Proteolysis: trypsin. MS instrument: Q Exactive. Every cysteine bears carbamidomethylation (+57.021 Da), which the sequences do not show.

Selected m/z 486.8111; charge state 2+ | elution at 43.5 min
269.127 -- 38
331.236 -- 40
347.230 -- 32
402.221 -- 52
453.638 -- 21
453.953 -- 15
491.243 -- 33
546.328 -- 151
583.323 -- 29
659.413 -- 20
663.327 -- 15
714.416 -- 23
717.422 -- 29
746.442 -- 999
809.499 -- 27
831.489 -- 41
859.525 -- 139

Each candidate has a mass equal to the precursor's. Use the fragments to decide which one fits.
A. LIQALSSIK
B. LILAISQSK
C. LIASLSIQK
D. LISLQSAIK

Answer: D (LISLQSAIK). Per candidate, the matched b and y ions number 3 for A, 2 for B, 2 for C and 5 for D.

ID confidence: very high
Annotated peaks: 331.236 is y3, 546.328 is y5, 659.413 is y6, 746.442 is y7, 859.525 is y8